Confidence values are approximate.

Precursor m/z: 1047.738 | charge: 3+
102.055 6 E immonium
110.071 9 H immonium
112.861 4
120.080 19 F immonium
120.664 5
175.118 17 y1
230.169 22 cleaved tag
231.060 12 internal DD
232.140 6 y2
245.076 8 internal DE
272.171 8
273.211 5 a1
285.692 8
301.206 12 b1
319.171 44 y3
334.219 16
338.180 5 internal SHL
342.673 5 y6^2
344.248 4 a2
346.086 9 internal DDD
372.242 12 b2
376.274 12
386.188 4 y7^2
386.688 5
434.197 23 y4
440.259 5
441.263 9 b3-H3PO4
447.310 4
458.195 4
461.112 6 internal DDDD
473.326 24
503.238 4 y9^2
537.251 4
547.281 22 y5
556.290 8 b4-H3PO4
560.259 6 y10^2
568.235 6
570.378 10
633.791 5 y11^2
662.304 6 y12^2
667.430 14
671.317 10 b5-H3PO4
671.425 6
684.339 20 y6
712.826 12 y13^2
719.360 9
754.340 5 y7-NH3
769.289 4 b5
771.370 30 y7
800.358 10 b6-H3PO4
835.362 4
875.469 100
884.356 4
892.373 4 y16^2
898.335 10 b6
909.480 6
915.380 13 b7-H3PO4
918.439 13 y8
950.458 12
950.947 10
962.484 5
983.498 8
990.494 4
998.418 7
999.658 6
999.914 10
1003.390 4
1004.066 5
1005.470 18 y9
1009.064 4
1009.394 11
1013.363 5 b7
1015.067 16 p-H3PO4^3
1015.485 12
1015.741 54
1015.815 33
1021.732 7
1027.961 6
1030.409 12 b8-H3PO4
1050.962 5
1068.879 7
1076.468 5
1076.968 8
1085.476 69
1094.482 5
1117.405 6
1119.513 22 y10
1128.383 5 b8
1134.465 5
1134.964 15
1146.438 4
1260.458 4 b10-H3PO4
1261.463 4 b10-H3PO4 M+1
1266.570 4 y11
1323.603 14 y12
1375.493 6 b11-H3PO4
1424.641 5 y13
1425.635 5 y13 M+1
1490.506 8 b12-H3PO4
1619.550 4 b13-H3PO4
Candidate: [TMT6plex]-AAS[Phospho]DDEDDDDDDETGFNSFSHLDSGR
Probability correct: 99%
Other contenders: none
Modifications: a TMT 6/10/11-plex tag on the N-terminus and phosphorylation on S3
Elemental formula: C120[13C]4H179N33[15N]O60P
Intensity explained: 48%
Protein match: DNA topoisomerase 2 (top2b, Q1LUT2)
Location: 1567-1592
Taxon: Danio rerio
Order not fixed by the main ion series: S3-D5, D11-E13

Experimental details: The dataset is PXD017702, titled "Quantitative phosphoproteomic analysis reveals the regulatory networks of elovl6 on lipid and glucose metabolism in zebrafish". The sample was obtained from Danio rerio. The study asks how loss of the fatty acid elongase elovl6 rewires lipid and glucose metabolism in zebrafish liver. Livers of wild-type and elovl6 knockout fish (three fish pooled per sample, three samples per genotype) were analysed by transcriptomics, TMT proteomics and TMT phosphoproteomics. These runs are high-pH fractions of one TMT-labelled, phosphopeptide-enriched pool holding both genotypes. Conditions of this sample: material: liver; extract: IMAC phosphopeptide enrichment; tmt mix: wild type and elovl6 knockout livers. Enzymatic digestion was performed using trypsin. Recorded with HCD fragmentation (instrument: Q Exactive Plus).